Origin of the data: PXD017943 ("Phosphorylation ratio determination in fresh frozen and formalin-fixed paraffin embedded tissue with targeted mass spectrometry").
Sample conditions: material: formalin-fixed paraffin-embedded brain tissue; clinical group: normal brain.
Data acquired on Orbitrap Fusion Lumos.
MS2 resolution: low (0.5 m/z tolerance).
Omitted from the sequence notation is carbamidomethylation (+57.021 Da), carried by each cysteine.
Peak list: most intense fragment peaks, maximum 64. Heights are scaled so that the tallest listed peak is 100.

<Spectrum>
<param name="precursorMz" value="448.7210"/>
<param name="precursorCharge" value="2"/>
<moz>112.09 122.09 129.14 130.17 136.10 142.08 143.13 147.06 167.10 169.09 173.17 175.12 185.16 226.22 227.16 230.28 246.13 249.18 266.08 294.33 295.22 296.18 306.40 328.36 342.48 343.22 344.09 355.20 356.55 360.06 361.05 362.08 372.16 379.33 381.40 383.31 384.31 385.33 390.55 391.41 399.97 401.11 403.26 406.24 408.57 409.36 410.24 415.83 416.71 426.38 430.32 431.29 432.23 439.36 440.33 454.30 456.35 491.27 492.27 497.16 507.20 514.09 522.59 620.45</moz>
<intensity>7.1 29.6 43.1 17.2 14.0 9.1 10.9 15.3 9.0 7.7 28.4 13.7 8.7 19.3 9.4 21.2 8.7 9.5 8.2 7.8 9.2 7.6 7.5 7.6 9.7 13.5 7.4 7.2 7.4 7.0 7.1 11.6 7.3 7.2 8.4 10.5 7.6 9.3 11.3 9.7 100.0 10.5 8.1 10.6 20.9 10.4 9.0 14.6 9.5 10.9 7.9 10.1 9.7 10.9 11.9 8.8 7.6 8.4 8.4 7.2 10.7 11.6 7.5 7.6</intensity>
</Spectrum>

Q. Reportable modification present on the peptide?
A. Yes. Mods: phosphorylation on T7.

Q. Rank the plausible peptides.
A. GARGNLT(+79.97)K - 90%

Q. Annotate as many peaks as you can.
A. 147.06 is y1+ | 129.14 is b2+ | 456.35 is b5+ | 230.28 is y2-H3PO4+ | 343.22 is y3-H3PO4+ | 399.97 is precursor-H3PO4++

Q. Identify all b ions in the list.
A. b2 and b5.